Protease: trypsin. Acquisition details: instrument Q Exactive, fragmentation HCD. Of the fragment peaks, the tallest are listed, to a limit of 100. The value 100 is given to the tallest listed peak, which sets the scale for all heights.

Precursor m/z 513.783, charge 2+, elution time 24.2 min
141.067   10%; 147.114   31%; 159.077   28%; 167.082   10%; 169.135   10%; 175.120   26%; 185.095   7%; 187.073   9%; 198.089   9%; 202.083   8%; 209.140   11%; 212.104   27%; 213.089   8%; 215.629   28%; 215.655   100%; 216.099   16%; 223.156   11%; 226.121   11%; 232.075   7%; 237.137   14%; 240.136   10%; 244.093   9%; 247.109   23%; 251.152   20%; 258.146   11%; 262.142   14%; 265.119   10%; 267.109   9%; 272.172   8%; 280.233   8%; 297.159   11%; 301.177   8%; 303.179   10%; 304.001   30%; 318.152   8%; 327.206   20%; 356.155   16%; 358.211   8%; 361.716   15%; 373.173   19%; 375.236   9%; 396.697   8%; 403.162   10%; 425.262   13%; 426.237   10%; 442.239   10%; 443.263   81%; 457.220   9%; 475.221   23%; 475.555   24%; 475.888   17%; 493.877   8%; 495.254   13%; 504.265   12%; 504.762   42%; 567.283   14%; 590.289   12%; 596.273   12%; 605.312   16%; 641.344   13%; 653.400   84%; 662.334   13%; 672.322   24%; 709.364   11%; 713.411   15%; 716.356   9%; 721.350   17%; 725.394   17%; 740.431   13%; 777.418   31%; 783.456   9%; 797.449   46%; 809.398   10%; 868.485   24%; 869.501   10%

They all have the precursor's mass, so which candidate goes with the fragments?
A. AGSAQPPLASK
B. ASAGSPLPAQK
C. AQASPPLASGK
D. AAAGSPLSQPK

Candidate B: ASAGSPLPAQK. b and y ions matched to peaks: 3 for A, 8 for B, 1 for C and 1 for D.

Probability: 0.99
Matched peaks: {"653.400": "y6", "443.263": "y4", "797.449": "y8", "147.114": "y1", "159.077": "b2", "212.104": "b3-H2O", "868.485": "y9", "327.206": "y6++", "216.099": "int SAG", "356.155": "b5-H2O", "361.716": "y7-H2O++", "740.431": "y7", "258.146": "y2-NH3", "297.159": "int PAQ", "426.237": "y4-NH3", "141.067": "b2-H2O", "198.089": "int SAG-H2O"}